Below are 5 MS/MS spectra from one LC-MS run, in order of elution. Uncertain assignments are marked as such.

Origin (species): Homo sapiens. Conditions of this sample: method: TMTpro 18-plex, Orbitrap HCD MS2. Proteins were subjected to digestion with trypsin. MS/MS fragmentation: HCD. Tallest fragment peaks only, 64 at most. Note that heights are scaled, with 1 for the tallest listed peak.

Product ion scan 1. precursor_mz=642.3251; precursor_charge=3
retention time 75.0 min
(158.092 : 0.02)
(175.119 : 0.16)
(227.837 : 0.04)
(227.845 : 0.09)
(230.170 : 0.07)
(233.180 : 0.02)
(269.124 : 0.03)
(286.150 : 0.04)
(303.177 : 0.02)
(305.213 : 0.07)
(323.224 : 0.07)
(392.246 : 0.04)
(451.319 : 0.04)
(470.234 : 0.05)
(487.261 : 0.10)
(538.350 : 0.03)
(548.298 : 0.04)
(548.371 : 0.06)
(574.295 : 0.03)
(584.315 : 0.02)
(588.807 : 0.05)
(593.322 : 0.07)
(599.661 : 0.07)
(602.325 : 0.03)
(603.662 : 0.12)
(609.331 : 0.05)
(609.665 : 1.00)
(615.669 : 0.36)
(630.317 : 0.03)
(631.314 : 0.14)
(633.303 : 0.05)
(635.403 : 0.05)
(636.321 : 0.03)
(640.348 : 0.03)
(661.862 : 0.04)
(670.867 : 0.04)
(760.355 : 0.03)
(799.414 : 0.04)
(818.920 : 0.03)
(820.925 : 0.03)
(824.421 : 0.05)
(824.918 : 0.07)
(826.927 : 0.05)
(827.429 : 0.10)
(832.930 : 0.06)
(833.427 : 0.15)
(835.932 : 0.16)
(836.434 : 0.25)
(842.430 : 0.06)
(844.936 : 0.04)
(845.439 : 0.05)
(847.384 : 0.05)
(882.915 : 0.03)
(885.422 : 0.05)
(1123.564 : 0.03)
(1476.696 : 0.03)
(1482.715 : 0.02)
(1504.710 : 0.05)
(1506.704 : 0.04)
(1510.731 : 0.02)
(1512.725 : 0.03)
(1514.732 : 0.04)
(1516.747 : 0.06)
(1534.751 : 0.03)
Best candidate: [TMTpro]-SSS[Phospho]K[TMTpro]SEGSPSQR (50%); [TMTpro]-SS[Phospho]SK[TMTpro]SEGSPSQR (45%)
The peaks do not settle the modification site.
From protein: Mitogen-activated protein kinase kinase kinase kinase 4 (MAP4K4, O95819) | Neutral mass: 1923.953 Da
Interpreted peaks for the first candidate:
(158.092 : 0.02) "y1-NH3"
(175.119 : 0.16) "y1"
(227.837 : 0.04) "unassigned"
(227.845 : 0.09) "unassigned"
(230.170 : 0.07) "unassigned"
(233.180 : 0.02) "unassigned"
(269.124 : 0.03) "unassigned"
(286.150 : 0.04) "y2-NH3"
(303.177 : 0.02) "y2"
(305.213 : 0.07) "cleaved tag"
(323.224 : 0.07) "unassigned"
(392.246 : 0.04) "b1"
(451.319 : 0.04) "unassigned"
(470.234 : 0.05) "y4-NH3"
(487.261 : 0.10) "y4"
(538.350 : 0.03) "unassigned"
(548.298 : 0.04) "b3-H3PO4"
(548.371 : 0.06) "unassigned"
(574.295 : 0.03) "y5"
(584.315 : 0.02) "unassigned"
(588.807 : 0.05) "unassigned"
(593.322 : 0.07) "unassigned"
(599.661 : 0.07) "unassigned"
(602.325 : 0.03) "unassigned"
(603.662 : 0.12) "unassigned"
(609.331 : 0.05) "unassigned"
(609.665 : 1.00) "precursor-H3PO4+++"
(615.669 : 0.36) "unassigned"
(630.317 : 0.03) "unassigned"
(631.314 : 0.14) "y6"
(633.303 : 0.05) "unassigned"
(635.403 : 0.05) "unassigned"
(636.321 : 0.03) "precursor-H2O+++"
(640.348 : 0.03) "y9++"
(661.862 : 0.04) "unassigned"
(670.867 : 0.04) "b8-H3PO4++"
(760.355 : 0.03) "y7"
(799.414 : 0.04) "unassigned"
(818.920 : 0.03) "unassigned"
(820.925 : 0.03) "unassigned"
(824.421 : 0.05) "unassigned"
(824.918 : 0.07) "unassigned"
(826.927 : 0.05) "unassigned"
(827.429 : 0.10) "unassigned"
(832.930 : 0.06) "unassigned"
(833.427 : 0.15) "unassigned"
(835.932 : 0.16) "unassigned"
(836.434 : 0.25) "unassigned"
(842.430 : 0.06) "unassigned"
(844.936 : 0.04) "unassigned"
(845.439 : 0.05) "unassigned"
(847.384 : 0.05) "y8"
(882.915 : 0.03) "unassigned"
(885.422 : 0.05) "unassigned"
(1123.564 : 0.03) "unassigned"
(1476.696 : 0.03) "unassigned"
(1482.715 : 0.02) "unassigned"
(1504.710 : 0.05) "unassigned"
(1506.704 : 0.04) "unassigned"
(1510.731 : 0.02) "unassigned"
(1512.725 : 0.03) "unassigned"
(1514.732 : 0.04) "unassigned"
(1516.747 : 0.06) "unassigned"
(1534.751 : 0.03) "unassigned"

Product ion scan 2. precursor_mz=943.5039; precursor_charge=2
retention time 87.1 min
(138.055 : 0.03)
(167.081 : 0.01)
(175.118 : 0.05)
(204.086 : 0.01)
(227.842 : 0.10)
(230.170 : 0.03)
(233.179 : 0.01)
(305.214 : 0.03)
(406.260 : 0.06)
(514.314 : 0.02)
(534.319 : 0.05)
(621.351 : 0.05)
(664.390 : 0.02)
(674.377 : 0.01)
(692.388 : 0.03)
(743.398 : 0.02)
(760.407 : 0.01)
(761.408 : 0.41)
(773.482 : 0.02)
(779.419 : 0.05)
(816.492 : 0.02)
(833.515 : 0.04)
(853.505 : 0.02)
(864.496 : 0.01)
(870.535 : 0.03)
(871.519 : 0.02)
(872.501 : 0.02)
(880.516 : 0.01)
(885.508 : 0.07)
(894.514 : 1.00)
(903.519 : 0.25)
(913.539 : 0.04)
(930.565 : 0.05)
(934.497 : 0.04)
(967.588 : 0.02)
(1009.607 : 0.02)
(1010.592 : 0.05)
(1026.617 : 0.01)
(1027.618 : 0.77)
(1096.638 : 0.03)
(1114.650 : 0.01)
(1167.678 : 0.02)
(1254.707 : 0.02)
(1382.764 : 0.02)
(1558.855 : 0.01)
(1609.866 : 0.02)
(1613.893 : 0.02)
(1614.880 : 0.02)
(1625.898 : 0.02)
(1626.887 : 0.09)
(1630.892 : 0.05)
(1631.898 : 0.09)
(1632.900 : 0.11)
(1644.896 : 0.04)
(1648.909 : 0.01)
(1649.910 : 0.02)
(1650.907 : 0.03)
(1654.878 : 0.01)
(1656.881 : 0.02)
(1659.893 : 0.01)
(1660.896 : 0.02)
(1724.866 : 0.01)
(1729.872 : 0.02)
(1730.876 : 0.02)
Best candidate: [TMTpro]-TQSAS[Phospho]PPPK[TMTpro]ER (99%)
Bond coverage: 8 of 10 | From protein: LINE-1 retrotransposable element ORF1 protein (L1RE1, Q9UN81) | Neutral mass: 1884.993 Da
Interpreted peaks:
(138.055 : 0.03) "unassigned"
(167.081 : 0.01) "unassigned"
(175.118 : 0.05) "y1"
(204.086 : 0.01) "unassigned"
(227.842 : 0.10) "unassigned"
(230.170 : 0.03) "unassigned"
(233.179 : 0.01) "unassigned"
(305.214 : 0.03) "cleaved tag"
(406.260 : 0.06) "b1"
(514.314 : 0.02) "y6++"
(534.319 : 0.05) "b2"
(621.351 : 0.05) "b3"
(664.390 : 0.02) "a4"
(674.377 : 0.01) "b4-H2O"
(692.388 : 0.03) "b4"
(743.398 : 0.02) "unassigned"
(760.407 : 0.01) "unassigned"
(761.408 : 0.41) "b5-H3PO4"
(773.482 : 0.02) "unassigned"
(779.419 : 0.05) "unassigned"
(816.492 : 0.02) "y4-NH3"
(833.515 : 0.04) "y4"
(853.505 : 0.02) "internal-PPPK[TMTpro]E"
(864.496 : 0.01) "unassigned"
(870.535 : 0.03) "unassigned"
(871.519 : 0.02) "unassigned"
(872.501 : 0.02) "unassigned"
(880.516 : 0.01) "unassigned"
(885.508 : 0.07) "unassigned"
(894.514 : 1.00) "precursor-H3PO4++"
(903.519 : 0.25) "unassigned"
(913.539 : 0.04) "y5-NH3"
(930.565 : 0.05) "y5"
(934.497 : 0.04) "precursor-H2O++"
(967.588 : 0.02) "unassigned"
(1009.607 : 0.02) "y6-H2O"
(1010.592 : 0.05) "y6-NH3"
(1026.617 : 0.01) "unassigned"
(1027.618 : 0.77) "y6"
(1096.638 : 0.03) "y7-H3PO4"
(1114.650 : 0.01) "unassigned"
(1167.678 : 0.02) "y8-H3PO4"
(1254.707 : 0.02) "y9-H3PO4"
(1382.764 : 0.02) "y10-H3PO4"
(1558.855 : 0.01) "unassigned"
(1609.866 : 0.02) "unassigned"
(1613.893 : 0.02) "unassigned"
(1614.880 : 0.02) "unassigned"
(1625.898 : 0.02) "unassigned"
(1626.887 : 0.09) "unassigned"
(1630.892 : 0.05) "unassigned"
(1631.898 : 0.09) "unassigned"
(1632.900 : 0.11) "unassigned"
(1644.896 : 0.04) "unassigned"
(1648.909 : 0.01) "unassigned"
(1649.910 : 0.02) "unassigned"
(1650.907 : 0.03) "unassigned"
(1654.878 : 0.01) "unassigned"
(1656.881 : 0.02) "unassigned"
(1659.893 : 0.01) "unassigned"
(1660.896 : 0.02) "unassigned"
(1724.866 : 0.01) "unassigned"
(1729.872 : 0.02) "unassigned"
(1730.876 : 0.02) "unassigned"

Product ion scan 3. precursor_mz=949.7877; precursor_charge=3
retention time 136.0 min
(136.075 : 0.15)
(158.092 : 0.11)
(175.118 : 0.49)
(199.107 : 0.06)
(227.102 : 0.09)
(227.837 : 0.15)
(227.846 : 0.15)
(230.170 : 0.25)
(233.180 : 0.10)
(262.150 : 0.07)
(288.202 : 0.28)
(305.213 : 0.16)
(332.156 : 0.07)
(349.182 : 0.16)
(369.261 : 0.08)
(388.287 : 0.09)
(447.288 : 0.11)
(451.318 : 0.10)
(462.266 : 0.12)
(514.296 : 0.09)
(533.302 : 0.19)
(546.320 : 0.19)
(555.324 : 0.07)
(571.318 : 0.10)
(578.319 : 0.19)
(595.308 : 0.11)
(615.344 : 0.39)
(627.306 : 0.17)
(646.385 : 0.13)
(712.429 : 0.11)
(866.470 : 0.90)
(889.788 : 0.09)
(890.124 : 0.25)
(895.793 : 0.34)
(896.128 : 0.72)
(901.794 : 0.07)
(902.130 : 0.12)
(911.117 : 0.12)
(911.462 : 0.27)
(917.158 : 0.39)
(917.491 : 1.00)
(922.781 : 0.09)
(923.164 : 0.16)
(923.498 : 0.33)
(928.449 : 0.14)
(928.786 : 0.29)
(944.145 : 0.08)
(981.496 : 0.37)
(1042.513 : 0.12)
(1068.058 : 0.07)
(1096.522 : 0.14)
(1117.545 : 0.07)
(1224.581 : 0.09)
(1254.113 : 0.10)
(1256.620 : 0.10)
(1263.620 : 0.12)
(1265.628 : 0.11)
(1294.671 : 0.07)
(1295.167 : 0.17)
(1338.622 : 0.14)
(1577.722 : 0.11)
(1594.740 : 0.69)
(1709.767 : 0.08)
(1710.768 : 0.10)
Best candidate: [TMTpro]-K[TMTpro]SS[Phospho]M[Oxidation]DGAQNQDDGYLALSSR (60%); [TMTpro]-K[TMTpro]S[Phospho]SM[Oxidation]DGAQNQDDGYLALSSR (40%)
The peaks do not settle the modification site.
From protein: Neuron navigator 2 (NAV2, Q8IVL1) | Neutral mass: 2846.341 Da
Interpreted peaks for the first candidate:
(136.075 : 0.15) "imm Y"
(158.092 : 0.11) "y1-NH3"
(175.118 : 0.49) "y1"
(199.107 : 0.06) "unassigned"
(227.102 : 0.09) "unassigned"
(227.837 : 0.15) "unassigned"
(227.846 : 0.15) "unassigned"
(230.170 : 0.25) "unassigned"
(233.180 : 0.10) "unassigned"
(262.150 : 0.07) "y2"
(288.202 : 0.28) "unassigned"
(305.213 : 0.16) "cleaved tag"
(332.156 : 0.07) "y3-NH3"
(349.182 : 0.16) "y3"
(369.261 : 0.08) "b1++"
(388.287 : 0.09) "unassigned"
(447.288 : 0.11) "b3-H3PO4++"
(451.318 : 0.10) "unassigned"
(462.266 : 0.12) "y4"
(514.296 : 0.09) "unassigned"
(533.302 : 0.19) "y5"
(546.320 : 0.19) "unassigned"
(555.324 : 0.07) "unassigned"
(571.318 : 0.10) "unassigned"
(578.319 : 0.19) "b5-H3PO4++"
(595.308 : 0.11) "unassigned"
(615.344 : 0.39) "unassigned"
(627.306 : 0.17) "b5++"
(646.385 : 0.13) "y6"
(712.429 : 0.11) "unassigned"
(866.470 : 0.90) "y8"
(889.788 : 0.09) "unassigned"
(890.124 : 0.25) "unassigned"
(895.793 : 0.34) "unassigned"
(896.128 : 0.72) "unassigned"
(901.794 : 0.07) "unassigned"
(902.130 : 0.12) "unassigned"
(911.117 : 0.12) "unassigned"
(911.462 : 0.27) "unassigned"
(917.158 : 0.39) "unassigned"
(917.491 : 1.00) "unassigned"
(922.781 : 0.09) "unassigned"
(923.164 : 0.16) "unassigned"
(923.498 : 0.33) "unassigned"
(928.449 : 0.14) "precursor-CH4SO+++"
(928.786 : 0.29) "precursor-CH4SO+++ isotope"
(944.145 : 0.08) "unassigned"
(981.496 : 0.37) "y9"
(1042.513 : 0.12) "unassigned"
(1068.058 : 0.07) "unassigned"
(1096.522 : 0.14) "y10"
(1117.545 : 0.07) "unassigned"
(1224.581 : 0.09) "y11"
(1254.113 : 0.10) "unassigned"
(1256.620 : 0.10) "unassigned"
(1263.620 : 0.12) "unassigned"
(1265.628 : 0.11) "unassigned"
(1294.671 : 0.07) "unassigned"
(1295.167 : 0.17) "unassigned"
(1338.622 : 0.14) "y12"
(1577.722 : 0.11) "y15-NH3"
(1594.740 : 0.69) "y15"
(1709.767 : 0.08) "y16"
(1710.768 : 0.10) "y16 isotope"

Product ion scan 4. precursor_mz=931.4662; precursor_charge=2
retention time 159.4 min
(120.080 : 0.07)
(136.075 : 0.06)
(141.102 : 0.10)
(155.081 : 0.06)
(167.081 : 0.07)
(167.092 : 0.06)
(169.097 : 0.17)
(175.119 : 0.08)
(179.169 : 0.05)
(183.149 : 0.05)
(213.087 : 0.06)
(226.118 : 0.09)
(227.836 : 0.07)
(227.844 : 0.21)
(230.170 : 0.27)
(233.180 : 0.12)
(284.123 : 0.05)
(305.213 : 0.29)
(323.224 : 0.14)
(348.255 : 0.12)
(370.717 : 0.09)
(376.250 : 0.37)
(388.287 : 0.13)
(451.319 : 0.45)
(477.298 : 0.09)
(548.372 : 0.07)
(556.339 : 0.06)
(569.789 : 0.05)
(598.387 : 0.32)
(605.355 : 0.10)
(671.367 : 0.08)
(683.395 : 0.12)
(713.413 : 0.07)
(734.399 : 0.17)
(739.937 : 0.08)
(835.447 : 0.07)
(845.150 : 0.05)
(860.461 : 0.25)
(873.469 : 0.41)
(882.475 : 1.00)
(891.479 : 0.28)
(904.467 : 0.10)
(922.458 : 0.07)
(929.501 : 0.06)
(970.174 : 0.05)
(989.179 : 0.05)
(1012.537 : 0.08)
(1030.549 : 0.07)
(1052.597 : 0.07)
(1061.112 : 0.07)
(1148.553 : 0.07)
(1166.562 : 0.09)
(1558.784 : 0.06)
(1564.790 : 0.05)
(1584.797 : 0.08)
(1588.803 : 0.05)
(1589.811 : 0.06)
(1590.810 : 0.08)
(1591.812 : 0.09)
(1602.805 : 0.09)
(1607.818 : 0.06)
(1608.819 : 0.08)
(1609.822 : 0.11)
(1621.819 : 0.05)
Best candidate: [TMTpro]-ATQETS[Phospho]FDFK[TMTpro] (98%)
Bond coverage: 8 of 9 | From protein: Nucleolus and neural progenitor protein (NEPRO, Q6NW34) | Neutral mass: 1860.918 Da
Interpreted peaks:
(120.080 : 0.07) "imm F"
(136.075 : 0.06) "unassigned"
(141.102 : 0.10) "unassigned"
(155.081 : 0.06) "unassigned"
(167.081 : 0.07) "unassigned"
(167.092 : 0.06) "unassigned"
(169.097 : 0.17) "unassigned"
(175.119 : 0.08) "unassigned"
(179.169 : 0.05) "unassigned"
(183.149 : 0.05) "unassigned"
(213.087 : 0.06) "unassigned"
(226.118 : 0.09) "unassigned"
(227.836 : 0.07) "unassigned"
(227.844 : 0.21) "unassigned"
(230.170 : 0.27) "unassigned"
(233.180 : 0.12) "unassigned"
(284.123 : 0.05) "unassigned"
(305.213 : 0.29) "cleaved tag"
(323.224 : 0.14) "unassigned"
(348.255 : 0.12) "a1"
(370.717 : 0.09) "unassigned"
(376.250 : 0.37) "b1"
(388.287 : 0.13) "unassigned"
(451.319 : 0.45) "y1"
(477.298 : 0.09) "b2"
(548.372 : 0.07) "unassigned"
(556.339 : 0.06) "unassigned"
(569.789 : 0.05) "unassigned"
(598.387 : 0.32) "y2"
(605.355 : 0.10) "b3"
(671.367 : 0.08) "unassigned"
(683.395 : 0.12) "unassigned"
(713.413 : 0.07) "y3"
(734.399 : 0.17) "b4"
(739.937 : 0.08) "unassigned"
(835.447 : 0.07) "b5"
(845.150 : 0.05) "unassigned"
(860.461 : 0.25) "unassigned"
(873.469 : 0.41) "unassigned"
(882.475 : 1.00) "precursor-H3PO4++"
(891.479 : 0.28) "unassigned"
(904.467 : 0.10) "b6-H3PO4"
(922.458 : 0.07) "precursor-H2O++"
(929.501 : 0.06) "y5-H3PO4"
(970.174 : 0.05) "unassigned"
(989.179 : 0.05) "unassigned"
(1012.537 : 0.08) "unassigned"
(1030.549 : 0.07) "y6-H3PO4"
(1052.597 : 0.07) "unassigned"
(1061.112 : 0.07) "unassigned"
(1148.553 : 0.07) "unassigned"
(1166.562 : 0.09) "b8-H3PO4"
(1558.784 : 0.06) "unassigned"
(1564.790 : 0.05) "unassigned"
(1584.797 : 0.08) "unassigned"
(1588.803 : 0.05) "unassigned"
(1589.811 : 0.06) "unassigned"
(1590.810 : 0.08) "unassigned"
(1591.812 : 0.09) "unassigned"
(1602.805 : 0.09) "unassigned"
(1607.818 : 0.06) "unassigned"
(1608.819 : 0.08) "unassigned"
(1609.822 : 0.11) "unassigned"
(1621.819 : 0.05) "unassigned"

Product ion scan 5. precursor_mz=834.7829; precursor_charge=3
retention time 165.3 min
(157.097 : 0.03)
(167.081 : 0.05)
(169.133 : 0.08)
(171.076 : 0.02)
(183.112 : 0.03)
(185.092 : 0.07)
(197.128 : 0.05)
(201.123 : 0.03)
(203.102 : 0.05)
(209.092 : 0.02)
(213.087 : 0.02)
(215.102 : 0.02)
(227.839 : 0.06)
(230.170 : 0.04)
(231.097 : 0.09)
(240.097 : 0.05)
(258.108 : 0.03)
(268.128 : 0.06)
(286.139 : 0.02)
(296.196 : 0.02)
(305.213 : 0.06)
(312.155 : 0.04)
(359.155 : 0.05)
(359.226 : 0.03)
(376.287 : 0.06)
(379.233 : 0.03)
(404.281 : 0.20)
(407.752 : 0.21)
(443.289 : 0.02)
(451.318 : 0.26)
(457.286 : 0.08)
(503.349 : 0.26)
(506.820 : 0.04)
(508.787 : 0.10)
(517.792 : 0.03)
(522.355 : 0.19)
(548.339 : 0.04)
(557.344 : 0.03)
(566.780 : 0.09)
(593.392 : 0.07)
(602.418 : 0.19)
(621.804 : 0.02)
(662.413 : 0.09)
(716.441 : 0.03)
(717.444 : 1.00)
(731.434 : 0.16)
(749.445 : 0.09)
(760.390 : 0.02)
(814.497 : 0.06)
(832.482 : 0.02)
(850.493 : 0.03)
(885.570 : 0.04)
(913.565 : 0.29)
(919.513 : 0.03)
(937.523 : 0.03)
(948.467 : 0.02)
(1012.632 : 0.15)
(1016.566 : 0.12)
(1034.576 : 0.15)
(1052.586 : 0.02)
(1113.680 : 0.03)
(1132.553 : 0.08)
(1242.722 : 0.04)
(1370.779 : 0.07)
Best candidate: [TMTpro]-VVVDPVVTEQPSTSS[Phospho]AAK[TMTpro] (98%)
Bond coverage: 15 of 17 | From protein: PH-interacting protein (PHIP, Q8WWQ0) | Neutral mass: 2501.327 Da
Interpreted peaks:
(157.097 : 0.03) "internal-PS-CO"
(167.081 : 0.05) "internal-PS-H2O"
(169.133 : 0.08) "internal-PV-CO"
(171.076 : 0.02) "unassigned"
(183.112 : 0.03) "internal-VT-H2O"
(185.092 : 0.07) "internal-PS"
(197.128 : 0.05) "internal-PV"
(201.123 : 0.03) "internal-VT"
(203.102 : 0.05) "internal-TE-CO"
(209.092 : 0.02) "unassigned"
(213.087 : 0.02) "internal-DP"
(215.102 : 0.02) "internal-VD"
(227.839 : 0.06) "unassigned"
(230.170 : 0.04) "unassigned"
(231.097 : 0.09) "internal-TE"
(240.097 : 0.05) "internal-EQ-H2O"
(258.108 : 0.03) "internal-EQ"
(268.128 : 0.06) "internal-PST-H2O"
(286.139 : 0.02) "internal-PST"
(296.196 : 0.02) "internal-PVV"
(305.213 : 0.06) "cleaved tag"
(312.155 : 0.04) "internal-VDP"
(359.155 : 0.05) "internal-TEQ"
(359.226 : 0.03) "unassigned"
(376.287 : 0.06) "a1"
(379.233 : 0.03) "unassigned"
(404.281 : 0.20) "b1"
(407.752 : 0.21) "unassigned"
(443.289 : 0.02) "unassigned"
(451.318 : 0.26) "y1"
(457.286 : 0.08) "unassigned"
(503.349 : 0.26) "b2"
(506.820 : 0.04) "unassigned"
(508.787 : 0.10) "unassigned"
(517.792 : 0.03) "y8-H3PO4++"
(522.355 : 0.19) "y2"
(548.339 : 0.04) "unassigned"
(557.344 : 0.03) "unassigned"
(566.780 : 0.09) "y8++"
(593.392 : 0.07) "y3"
(602.418 : 0.19) "b3"
(621.804 : 0.02) "y9-H2O++"
(662.413 : 0.09) "y4-H3PO4"
(716.441 : 0.03) "unassigned"
(717.444 : 1.00) "b4"
(731.434 : 0.16) "unassigned"
(749.445 : 0.09) "y5-H3PO4"
(760.390 : 0.02) "y4"
(814.497 : 0.06) "b5"
(832.482 : 0.02) "unassigned"
(850.493 : 0.03) "y6-H3PO4"
(885.570 : 0.04) "a6"
(913.565 : 0.29) "b6"
(919.513 : 0.03) "unassigned"
(937.523 : 0.03) "y7-H3PO4"
(948.467 : 0.02) "y6"
(1012.632 : 0.15) "b7"
(1016.566 : 0.12) "unassigned"
(1034.576 : 0.15) "y8-H3PO4"
(1052.586 : 0.02) "unassigned"
(1113.680 : 0.03) "b8"
(1132.553 : 0.08) "y8"
(1242.722 : 0.04) "b9"
(1370.779 : 0.07) "b10"